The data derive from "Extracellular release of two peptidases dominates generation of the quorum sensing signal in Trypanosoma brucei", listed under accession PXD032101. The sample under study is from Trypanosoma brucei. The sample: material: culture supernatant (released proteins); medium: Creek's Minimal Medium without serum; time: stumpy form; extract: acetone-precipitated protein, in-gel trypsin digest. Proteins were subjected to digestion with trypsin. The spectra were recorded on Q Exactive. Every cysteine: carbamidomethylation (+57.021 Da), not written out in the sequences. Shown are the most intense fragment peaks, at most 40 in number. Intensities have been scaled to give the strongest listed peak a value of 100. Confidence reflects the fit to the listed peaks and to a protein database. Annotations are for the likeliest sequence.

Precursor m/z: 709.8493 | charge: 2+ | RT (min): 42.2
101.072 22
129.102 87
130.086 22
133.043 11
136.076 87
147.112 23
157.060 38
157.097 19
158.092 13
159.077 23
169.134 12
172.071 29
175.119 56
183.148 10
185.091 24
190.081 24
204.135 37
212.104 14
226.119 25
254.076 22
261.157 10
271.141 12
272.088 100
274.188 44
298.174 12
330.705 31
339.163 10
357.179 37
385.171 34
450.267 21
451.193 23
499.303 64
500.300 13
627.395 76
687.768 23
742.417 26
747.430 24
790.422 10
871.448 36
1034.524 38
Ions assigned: 175.119 [y1 +R] | 499.303 [y4 +PVQ] | 627.395 [y5 +K] | 742.417 [y6 +D] | 871.448 [y7 +E] | 1034.524 [y8 +Y] | 157.060 [b1 +[+27.9949]-Q] | 272.088 [b2 +D] | 385.171 [b3 +L] | 158.092 [y1-NH3] | 254.076 [b2-H2O] | 357.179 [a3] | 101.072 [imm(Q)] | 136.076 [imm(Y)]
First choice: [+27.9949]-QDLYEDKPVQR [good]
Modifications: formylation on the N-terminus; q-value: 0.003; Protein: Elongation factor 2 (Tb10.70.2650, Q38BE4); Location: 424-434; Protein's organism: Trypanosoma brucei; Precursor neutral mass: 1417.684 Da; Order not fixed by the main ion series: P8-Q10